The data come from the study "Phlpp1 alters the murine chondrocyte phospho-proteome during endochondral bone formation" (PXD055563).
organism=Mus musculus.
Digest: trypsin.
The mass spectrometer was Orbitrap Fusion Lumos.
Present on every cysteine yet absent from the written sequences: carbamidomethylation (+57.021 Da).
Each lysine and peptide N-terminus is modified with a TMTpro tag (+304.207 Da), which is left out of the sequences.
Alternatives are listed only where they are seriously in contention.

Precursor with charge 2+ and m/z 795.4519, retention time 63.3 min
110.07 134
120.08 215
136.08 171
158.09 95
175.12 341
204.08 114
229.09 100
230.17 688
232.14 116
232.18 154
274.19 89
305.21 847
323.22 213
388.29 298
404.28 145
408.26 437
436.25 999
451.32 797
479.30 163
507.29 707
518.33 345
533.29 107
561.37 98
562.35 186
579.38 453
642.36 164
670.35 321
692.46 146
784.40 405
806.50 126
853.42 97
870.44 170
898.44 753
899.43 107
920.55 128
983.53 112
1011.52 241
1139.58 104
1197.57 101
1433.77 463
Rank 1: MAYNNIQK
Confidence: 99%
Modifications: only the fixed ones
Molecular formula: C58[13C]14H118N14[15N]4O19S
Calculated monoisotopic mass: 1588.8892 Da
Mass error: +0.0 ppm
Explained intensity: 67%
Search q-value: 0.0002
Protein's organism: Mus musculus
Order taken from the database: none
Peak annotations:
136.08,Y immonium
229.09,int NN
305.21,whole tag
408.26,a1
436.25,b1
451.32,y1
479.30,a2
507.29,b2
561.37,y2-H2O
562.35,y2-NH3
579.38,y2
642.36,a3
670.35,b3
692.46,y3
784.40,b4
806.50,y4
870.44,a5
898.44,b5
920.55,y5
983.53,a6
1011.52,b6
1139.58,b7